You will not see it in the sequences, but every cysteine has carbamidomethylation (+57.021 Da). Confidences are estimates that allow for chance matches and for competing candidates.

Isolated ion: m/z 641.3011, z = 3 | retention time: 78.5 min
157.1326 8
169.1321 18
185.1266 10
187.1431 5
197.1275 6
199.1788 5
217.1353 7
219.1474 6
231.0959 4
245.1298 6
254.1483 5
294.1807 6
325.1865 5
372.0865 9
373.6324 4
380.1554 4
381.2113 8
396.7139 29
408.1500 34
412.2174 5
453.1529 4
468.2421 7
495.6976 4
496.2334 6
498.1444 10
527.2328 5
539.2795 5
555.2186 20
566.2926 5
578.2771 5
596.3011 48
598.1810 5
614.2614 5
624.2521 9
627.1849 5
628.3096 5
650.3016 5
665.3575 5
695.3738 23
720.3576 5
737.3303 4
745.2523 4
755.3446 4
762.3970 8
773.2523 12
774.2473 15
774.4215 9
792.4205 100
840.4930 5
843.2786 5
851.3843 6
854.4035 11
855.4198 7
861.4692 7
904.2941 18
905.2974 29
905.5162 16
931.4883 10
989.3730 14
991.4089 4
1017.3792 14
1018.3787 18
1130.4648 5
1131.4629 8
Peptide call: LAMQEFMILPVGASSFK + an iron(III) ion in place of three protons (+52.911 Da) (site open)
Estimated confidence: fairly confident
Taxon: Mus musculus
Measured neutral mass: 1920.881 Da
Fragment assignments: 294.1807 (y2), 381.2113 (y3), 468.2421 (y4), 539.2795 (y5), 596.3011 (y6), 695.3738 (y7), 792.4205 (y8), 396.7139 (y8^2), 905.5162 (y9), 185.1266 (b2), 773.2523 (b6), 904.2941 (b7), 1017.3792 (b8), 1130.4648 (b9), 774.4215 (y8-18), 157.1326 (a2), 745.2523 (a6), 989.3730 (a8), 169.1321 (internal PV-28), 197.1275 (internal PV), 217.1353 (internal MI-28), 245.1298 (internal MI), 254.1483 (internal PVG), 325.1865 (internal PVGA), 412.2174 (internal PVGAS)

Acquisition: The origin of the sample is Mus musculus. Sample conditions: material: tibialis anterior muscle (pooled); extract: diGly (K-ε-GG) ubiquitin remnant peptide enrichment. Digestion enzyme: trypsin. Data were collected with HCD fragmentation on Orbitrap Fusion Lumos.